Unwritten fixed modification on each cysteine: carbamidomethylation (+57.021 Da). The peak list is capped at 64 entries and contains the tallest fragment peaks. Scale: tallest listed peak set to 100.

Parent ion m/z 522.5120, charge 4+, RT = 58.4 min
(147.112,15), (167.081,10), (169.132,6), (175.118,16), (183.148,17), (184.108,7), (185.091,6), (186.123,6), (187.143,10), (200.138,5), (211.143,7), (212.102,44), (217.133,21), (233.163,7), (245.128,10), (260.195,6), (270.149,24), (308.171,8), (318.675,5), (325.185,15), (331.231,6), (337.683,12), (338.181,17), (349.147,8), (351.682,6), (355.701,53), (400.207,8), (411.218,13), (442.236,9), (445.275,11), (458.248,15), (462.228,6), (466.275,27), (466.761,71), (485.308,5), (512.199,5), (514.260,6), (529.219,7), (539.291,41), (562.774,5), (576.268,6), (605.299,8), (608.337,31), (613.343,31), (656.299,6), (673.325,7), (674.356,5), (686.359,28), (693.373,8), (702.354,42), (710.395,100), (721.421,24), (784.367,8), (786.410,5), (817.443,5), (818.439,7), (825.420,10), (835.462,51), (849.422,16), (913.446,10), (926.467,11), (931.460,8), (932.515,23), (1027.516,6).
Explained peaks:
- y1 +R, 175.118
- y2 +Y, 338.181
- y3 +K, 466.275
- y4 +F, 613.343
- y5 +P, 710.395
- y5(2+), 355.701
- y6 +D, 825.420
- y7 +T, 926.467
- y8 +T, 1027.516
- y8(2+), 514.260
- b2 +FP, 245.128
- b6, 686.359
- b7 +Y, 849.422
- y5-17, 693.373
- y9-17(2+), 562.774
- y15-17(2+), 913.446
- a2, 217.133
- int(VRAD), 442.236
- int(PNTTD), 529.219
- int(PVRAD), 539.291
- int(PVRADY), 702.354
Best candidate: FPVRADYPNTTDPFKYR
Assignment confidence: high, 99%
Modifications: none | Monoisotopic mass: 2086.0272 Da | Error: -4.0 ppm | Residues whose order the peaks leave open: F1-P2, V3-D6, P8-N9
Likely also present: LPNIYNALK/2 at m/z 523.30, with y1 147.112, b2 211.143, y2 260.195, b3 325.185, y3 331.231, y4 445.275, y5 608.337, y6 721.421, b7 786.410, y7 835.462, y8 932.515

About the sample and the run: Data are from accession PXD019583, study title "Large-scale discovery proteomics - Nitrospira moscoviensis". Species of origin: Nitrospira moscoviensis. The sample: run type: fraction series; strain: M-1; genome: NZ_CP011801.1; material: cells; medium: NOB mineral salts medium with nitrite; setting: membrane bioreactor, steady state; extract: soluble protein fraction, high pH reversed-phase fractionated; fraction: high pH fraction 6. Proteins were digested with trypsin. Measurements were performed with Q Exactive as the instrument.